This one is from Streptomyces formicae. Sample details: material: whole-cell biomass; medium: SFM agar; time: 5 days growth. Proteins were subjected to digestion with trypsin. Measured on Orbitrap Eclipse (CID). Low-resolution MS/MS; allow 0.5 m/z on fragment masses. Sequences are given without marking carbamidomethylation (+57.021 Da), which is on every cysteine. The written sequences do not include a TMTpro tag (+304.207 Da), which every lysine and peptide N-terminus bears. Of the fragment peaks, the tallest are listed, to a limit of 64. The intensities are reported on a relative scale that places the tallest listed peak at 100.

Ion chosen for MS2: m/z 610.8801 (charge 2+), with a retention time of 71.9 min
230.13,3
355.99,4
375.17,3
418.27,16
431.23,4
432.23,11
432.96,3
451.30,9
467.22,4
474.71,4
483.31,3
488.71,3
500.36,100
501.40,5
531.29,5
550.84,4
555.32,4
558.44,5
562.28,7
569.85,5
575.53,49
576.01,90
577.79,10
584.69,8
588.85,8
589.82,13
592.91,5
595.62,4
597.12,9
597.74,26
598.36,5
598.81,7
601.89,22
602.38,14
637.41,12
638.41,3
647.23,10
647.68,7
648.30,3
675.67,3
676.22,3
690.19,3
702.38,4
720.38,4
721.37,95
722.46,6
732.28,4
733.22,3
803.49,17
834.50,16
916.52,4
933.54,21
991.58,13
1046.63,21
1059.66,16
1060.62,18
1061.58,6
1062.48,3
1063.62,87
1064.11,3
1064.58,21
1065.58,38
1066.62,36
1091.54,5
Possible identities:
- LTSDIVLR: almost certain
Modifications: only the fixed ones
Molecular formula: C48[13C]7H98N12[15N]2O16
Explained intensity: 34%
Backbone bonds with an ion: 6 of 7
Organism: Streptomyces formicae
Observed mass: 1219.746 Da
Residues whose order the peaks leave open: S3-D4
Annotation:
y4: 500.36
b4: 721.37
precursor-H2O 2+: 601.89
b6: 933.54
b7: 1046.63
y7: 803.49
b5: 834.50
b1: 418.27
b4 M+1: 722.46
y6: 702.38
y4-NH3: 483.31